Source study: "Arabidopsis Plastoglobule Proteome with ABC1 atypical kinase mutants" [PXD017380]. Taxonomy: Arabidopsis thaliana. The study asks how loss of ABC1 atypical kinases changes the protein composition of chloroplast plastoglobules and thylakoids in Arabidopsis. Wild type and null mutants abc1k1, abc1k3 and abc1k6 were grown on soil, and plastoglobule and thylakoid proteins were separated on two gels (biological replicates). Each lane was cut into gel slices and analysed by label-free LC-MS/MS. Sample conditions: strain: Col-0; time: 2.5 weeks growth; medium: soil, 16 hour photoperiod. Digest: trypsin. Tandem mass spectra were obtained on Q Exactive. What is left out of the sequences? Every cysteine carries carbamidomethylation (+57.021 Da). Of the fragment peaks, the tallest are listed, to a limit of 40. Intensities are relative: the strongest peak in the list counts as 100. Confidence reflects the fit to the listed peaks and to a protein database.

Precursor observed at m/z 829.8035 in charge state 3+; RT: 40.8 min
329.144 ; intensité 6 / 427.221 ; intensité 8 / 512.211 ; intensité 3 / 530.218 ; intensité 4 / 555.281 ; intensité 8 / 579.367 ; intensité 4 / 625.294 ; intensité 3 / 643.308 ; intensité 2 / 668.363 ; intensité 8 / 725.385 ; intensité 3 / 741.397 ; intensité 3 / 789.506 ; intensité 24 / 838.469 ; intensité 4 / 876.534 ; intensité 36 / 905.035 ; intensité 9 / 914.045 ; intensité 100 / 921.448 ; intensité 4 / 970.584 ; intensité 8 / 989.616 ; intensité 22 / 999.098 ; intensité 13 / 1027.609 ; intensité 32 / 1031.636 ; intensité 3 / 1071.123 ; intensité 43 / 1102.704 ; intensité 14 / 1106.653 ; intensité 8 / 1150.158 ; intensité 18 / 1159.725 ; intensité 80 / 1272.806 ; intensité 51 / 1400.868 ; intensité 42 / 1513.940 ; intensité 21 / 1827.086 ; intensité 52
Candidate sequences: {"STSASGGLPSELQLGLLSPLYLRK": "99%"}
Elemental formula: C111H187N29O35
Calculated mass: 2486.3744 Da
Mass error: +5.7 ppm
Matched intensity: 97%
Peak annotations:
y_16^2: 914.05
y_10: 1159.73
y_16: 1827.09
y_11: 1272.81
y_20^2: 1071.12
y_12: 1400.87
y_7: 876.53
y_19^2: 1027.61
y_6: 789.51
y_8: 989.62
y_13: 1513.94
y_22^2: 1150.16
y_9: 1102.70
y_18^2: 999.10
y_16-H2O^2: 905.04
int. PSELQ: 555.28
y_21^2: 1106.65
int. LPSE: 427.22
y_17^2: 970.58
int. PSELQL: 668.36
b_4-H2O: 329.14
y_4: 579.37
b_7-H2O: 530.22
b_8-H2O: 643.31